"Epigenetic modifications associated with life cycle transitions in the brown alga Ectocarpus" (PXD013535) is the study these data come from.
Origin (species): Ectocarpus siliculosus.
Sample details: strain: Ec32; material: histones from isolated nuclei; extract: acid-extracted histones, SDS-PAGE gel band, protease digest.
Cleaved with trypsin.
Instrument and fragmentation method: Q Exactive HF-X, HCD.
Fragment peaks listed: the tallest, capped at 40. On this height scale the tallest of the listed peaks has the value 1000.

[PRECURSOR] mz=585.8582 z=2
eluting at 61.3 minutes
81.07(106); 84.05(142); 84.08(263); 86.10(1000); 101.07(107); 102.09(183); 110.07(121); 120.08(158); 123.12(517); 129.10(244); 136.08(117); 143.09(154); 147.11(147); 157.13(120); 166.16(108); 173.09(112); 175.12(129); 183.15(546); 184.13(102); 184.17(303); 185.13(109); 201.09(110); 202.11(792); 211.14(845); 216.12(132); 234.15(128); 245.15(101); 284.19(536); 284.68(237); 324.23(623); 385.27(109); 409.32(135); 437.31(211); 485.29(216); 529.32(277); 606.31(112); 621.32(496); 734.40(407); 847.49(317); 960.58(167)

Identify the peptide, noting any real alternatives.
LPLLIGGATTSK
P(correct): 95%
Lower-ranked matches: IPLLIGGATTSK 5%

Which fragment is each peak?
84.08 -> K-NH3 immonium, 86.10 -> L/I immonium, 129.10 -> y1-H2O, 147.11 -> y1, 173.09 -> int(AT), 183.15 -> a2, 211.14 -> b2, 234.15 -> y2, 324.23 -> b3, 409.32 -> a4, 437.31 -> b4, 529.32 -> y11^2, 621.32 -> y7, 734.40 -> y8, 847.49 -> y9, 960.58 -> y10

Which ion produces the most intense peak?
For m/z 86.10, the assignment is L/I immonium: the immonium ion of leucine or isoleucine.

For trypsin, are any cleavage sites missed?
The peptide contains none.

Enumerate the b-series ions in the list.
b2, b3 and b4.

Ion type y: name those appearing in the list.
y1, y2, y7, y8, y9, y10 and y11.